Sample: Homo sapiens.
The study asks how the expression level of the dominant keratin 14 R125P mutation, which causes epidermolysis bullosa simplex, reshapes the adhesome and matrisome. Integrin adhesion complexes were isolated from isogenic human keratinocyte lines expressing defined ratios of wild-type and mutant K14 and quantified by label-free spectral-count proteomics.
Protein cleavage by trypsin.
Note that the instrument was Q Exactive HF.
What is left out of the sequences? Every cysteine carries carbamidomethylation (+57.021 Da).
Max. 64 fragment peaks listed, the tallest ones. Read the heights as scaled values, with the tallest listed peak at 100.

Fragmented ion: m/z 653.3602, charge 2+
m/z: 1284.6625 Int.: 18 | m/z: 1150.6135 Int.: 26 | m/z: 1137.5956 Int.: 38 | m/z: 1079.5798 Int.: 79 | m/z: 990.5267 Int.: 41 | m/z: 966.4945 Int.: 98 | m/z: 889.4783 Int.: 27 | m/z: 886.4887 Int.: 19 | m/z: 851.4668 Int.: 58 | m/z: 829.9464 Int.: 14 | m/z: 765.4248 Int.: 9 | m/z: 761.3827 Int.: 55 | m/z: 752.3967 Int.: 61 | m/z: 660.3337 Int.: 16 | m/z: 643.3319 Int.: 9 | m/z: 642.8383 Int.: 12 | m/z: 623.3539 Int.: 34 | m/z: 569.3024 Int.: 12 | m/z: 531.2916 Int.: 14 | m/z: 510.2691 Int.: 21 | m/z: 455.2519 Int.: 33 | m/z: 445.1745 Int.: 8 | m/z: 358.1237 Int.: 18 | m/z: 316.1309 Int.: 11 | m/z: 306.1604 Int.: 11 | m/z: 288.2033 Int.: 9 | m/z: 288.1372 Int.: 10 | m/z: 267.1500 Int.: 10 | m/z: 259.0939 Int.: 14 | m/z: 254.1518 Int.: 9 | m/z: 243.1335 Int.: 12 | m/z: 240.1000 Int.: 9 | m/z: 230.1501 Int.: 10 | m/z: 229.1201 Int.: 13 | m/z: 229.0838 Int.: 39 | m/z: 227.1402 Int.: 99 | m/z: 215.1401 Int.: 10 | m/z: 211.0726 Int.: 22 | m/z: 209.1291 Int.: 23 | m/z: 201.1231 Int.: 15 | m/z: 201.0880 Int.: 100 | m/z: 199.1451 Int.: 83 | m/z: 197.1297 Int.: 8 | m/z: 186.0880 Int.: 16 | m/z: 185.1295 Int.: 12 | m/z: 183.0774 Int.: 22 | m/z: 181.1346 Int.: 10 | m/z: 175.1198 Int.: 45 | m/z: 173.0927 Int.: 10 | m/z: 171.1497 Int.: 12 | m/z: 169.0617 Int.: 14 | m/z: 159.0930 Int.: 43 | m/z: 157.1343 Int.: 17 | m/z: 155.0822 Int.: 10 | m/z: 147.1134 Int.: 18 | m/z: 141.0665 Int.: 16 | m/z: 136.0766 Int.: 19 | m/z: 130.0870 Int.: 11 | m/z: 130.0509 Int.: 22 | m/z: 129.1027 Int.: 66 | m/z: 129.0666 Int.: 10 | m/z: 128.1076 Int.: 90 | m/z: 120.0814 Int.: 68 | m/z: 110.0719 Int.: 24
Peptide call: [+42.0106]-LALDVEIATYR - 0.80; alternatively other - 0.20
Labelled peaks: b2+ at 227.1402; y8+ at 966.4945; a1+ at 128.1076; a2+ at 199.1451; y9+ at 1079.5798; y6+ at 752.3967; y7+ at 851.4668; y1+ at 175.1198; y5+ at 623.3539; b4+ at 455.2519; y10+ at 1150.6135; b2-H2O+ at 209.1291; y4+ at 510.2691; imm. Y at 136.0766; int AL-CO at 157.1343; int LD-CO at 201.1231; y9-H2O++ at 531.2916; int LD at 229.1201; int EI at 243.1335; int AL at 185.1295; int AT at 173.0927; int EI-CO at 215.1401; int AT-H2O at 155.0822